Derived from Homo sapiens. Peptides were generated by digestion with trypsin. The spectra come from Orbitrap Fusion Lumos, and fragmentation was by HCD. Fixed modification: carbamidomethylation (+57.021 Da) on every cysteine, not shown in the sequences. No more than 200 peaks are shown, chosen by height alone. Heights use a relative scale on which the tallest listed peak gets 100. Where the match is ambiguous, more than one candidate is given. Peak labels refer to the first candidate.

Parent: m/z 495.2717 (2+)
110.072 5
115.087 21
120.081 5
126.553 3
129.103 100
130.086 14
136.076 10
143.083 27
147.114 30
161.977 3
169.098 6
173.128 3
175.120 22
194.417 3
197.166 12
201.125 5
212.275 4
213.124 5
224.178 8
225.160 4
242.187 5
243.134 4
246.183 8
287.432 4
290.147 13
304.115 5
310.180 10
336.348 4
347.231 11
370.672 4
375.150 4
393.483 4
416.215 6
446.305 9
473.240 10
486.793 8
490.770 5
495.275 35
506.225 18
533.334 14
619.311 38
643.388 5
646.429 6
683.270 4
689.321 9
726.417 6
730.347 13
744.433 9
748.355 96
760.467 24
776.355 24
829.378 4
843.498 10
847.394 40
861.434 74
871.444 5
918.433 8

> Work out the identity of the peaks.
175.120 → y(1)
224.178 → b(2)-H2O
225.160 → b(2)-NH3
242.187 → b(2)
290.147 → y(2)
495.275 → prec(2+)
506.225 → y(4)
619.311 → y(5)
730.347 → y(6)-H2O
748.355 → y(6)
861.434 → y(7)

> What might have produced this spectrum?
1. KLELSEN(+0.98)R [0.99]